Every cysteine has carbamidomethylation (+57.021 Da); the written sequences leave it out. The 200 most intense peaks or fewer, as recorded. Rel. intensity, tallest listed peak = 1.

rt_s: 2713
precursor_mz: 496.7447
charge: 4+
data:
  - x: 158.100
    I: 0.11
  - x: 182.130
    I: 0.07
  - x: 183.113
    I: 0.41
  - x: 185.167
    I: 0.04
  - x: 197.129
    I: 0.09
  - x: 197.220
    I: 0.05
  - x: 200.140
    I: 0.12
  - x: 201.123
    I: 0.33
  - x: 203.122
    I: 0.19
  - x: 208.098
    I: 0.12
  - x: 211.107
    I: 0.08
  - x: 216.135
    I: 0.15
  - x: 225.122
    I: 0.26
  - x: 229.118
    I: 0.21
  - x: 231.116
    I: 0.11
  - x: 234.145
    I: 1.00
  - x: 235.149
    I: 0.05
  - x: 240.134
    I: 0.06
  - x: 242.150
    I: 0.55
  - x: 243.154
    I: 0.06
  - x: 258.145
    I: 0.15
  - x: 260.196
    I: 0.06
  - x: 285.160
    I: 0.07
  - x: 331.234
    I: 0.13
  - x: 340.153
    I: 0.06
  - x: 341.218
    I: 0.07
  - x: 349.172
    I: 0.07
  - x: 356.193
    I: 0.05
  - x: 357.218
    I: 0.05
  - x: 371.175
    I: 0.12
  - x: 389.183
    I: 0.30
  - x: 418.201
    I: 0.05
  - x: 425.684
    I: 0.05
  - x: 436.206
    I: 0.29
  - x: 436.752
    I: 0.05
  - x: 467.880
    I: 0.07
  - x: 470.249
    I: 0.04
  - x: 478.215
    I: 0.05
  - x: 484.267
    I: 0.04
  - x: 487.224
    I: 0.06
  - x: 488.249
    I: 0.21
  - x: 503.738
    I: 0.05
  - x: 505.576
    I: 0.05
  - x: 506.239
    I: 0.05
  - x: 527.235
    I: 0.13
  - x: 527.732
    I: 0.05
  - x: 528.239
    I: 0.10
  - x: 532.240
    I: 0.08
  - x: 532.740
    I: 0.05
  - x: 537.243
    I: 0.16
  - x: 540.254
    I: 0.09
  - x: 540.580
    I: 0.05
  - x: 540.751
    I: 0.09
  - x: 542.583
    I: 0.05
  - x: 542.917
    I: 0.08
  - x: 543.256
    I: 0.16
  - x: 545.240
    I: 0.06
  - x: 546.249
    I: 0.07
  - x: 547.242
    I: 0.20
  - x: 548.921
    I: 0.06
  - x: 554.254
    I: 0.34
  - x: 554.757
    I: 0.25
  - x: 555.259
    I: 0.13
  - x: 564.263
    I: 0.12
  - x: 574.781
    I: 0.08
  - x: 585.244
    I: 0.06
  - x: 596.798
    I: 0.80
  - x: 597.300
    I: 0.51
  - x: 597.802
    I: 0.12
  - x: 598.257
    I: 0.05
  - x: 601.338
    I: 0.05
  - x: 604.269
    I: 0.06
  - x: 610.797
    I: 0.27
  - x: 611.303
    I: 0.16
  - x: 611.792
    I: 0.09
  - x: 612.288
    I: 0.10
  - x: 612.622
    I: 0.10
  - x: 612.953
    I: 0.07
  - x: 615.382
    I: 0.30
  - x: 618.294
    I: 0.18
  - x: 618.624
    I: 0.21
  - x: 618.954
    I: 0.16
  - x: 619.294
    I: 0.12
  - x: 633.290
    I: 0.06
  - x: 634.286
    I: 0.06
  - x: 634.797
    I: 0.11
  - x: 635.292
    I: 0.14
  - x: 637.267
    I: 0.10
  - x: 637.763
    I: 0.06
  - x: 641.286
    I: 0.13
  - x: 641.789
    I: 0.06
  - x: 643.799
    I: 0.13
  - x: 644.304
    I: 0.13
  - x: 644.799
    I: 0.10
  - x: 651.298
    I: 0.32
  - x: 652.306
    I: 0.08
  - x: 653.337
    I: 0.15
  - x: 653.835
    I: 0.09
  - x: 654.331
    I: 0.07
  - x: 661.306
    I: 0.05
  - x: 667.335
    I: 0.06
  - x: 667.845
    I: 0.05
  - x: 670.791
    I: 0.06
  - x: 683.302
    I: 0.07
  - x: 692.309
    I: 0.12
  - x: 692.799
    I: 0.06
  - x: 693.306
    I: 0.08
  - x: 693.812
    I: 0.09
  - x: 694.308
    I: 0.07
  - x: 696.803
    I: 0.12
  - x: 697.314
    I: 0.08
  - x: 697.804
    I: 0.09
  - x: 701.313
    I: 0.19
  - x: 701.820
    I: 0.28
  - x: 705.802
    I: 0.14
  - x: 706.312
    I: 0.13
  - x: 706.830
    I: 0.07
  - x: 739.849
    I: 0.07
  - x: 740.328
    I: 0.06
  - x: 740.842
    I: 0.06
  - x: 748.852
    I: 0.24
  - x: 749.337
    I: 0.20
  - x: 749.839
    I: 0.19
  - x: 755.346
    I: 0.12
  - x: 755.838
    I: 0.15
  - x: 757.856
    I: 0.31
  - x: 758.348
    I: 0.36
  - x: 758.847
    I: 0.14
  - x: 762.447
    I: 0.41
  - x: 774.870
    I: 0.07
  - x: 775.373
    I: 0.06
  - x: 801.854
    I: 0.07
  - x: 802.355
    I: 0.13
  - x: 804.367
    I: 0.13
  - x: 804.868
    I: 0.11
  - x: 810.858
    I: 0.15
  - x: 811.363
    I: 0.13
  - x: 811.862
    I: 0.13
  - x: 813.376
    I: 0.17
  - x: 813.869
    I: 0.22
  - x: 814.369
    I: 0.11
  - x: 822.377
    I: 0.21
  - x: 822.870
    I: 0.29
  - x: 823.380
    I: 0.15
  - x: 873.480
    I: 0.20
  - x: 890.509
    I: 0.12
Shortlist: no reliable match

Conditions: Sample organism: Homo sapiens. Sample conditions: strain: HEK293T; material: cells; genotype: overexpression of GFP-USF2; treatment: GFP-Trap pull-down (bait GFP-USF2); extract: GFP-Trap eluate. Protein digestion was performed with trypsin. The measurements used Orbitrap Exploris 240 as the mass spectrometer and HCD for fragmentation.